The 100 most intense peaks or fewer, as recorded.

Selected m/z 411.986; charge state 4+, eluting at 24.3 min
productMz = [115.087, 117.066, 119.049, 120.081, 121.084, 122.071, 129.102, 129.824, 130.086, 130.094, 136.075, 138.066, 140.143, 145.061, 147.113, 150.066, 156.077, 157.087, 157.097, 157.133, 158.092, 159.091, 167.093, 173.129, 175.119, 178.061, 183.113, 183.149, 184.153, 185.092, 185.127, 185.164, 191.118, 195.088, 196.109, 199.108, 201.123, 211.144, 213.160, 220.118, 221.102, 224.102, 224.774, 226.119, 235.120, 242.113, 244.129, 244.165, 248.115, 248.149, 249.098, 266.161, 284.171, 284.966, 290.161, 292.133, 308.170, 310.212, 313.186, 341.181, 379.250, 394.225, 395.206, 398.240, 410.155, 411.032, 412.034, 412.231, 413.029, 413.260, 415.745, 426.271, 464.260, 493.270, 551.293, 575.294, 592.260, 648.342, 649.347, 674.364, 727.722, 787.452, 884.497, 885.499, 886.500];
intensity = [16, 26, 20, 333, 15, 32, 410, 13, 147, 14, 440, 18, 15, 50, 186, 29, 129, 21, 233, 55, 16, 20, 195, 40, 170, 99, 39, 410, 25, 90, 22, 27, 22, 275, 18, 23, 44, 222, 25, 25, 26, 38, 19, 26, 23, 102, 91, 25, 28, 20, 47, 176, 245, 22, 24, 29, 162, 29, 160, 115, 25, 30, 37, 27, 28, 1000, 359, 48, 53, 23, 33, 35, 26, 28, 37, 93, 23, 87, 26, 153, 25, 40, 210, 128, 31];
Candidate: LPSGVIGHPIVYQHK (99%)
Molecular formula: C77H121N21O19; Intensity explained: 44%; Cleavages seen: 7 of 14; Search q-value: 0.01; Measured neutral mass: 1643.915 Da
Fragment assignments: y1-H2O+ 129.102 | y1-NH3+ 130.086 | imm(Y) 136.075 | y1+ 147.113 | a2+ 183.149 | a2+ isotope 184.153 | b2+ 211.144 | int(PSG-H2O) 224.102 | int(SGV-H2O) 226.119 | int(PSG) 242.113 | int(SGV) 244.129 | y2-H2O+ 266.161 | y2+ 284.171 | int(IGH) 308.170 | int(PIV) 310.212 | int(PSGV) 341.181 | y6++ 394.225 | y3-NH3+ 395.206 | y4+ 575.294 | y5+ 674.364 | y6+ 787.452 | y7+ 884.497 | y7+ isotope 885.499 | y7+ 2nd isotope 886.500

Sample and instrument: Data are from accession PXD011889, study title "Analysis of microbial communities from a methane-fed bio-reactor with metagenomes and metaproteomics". Recorded for this sample: organism: bioreactor microbial community (Methylocystis, Pseudoxanthomonas, Meiothermus); treatment: methane with selenate as electron acceptor. Peptides were generated by digestion with trypsin. Measured on Q Exactive Plus (HCD).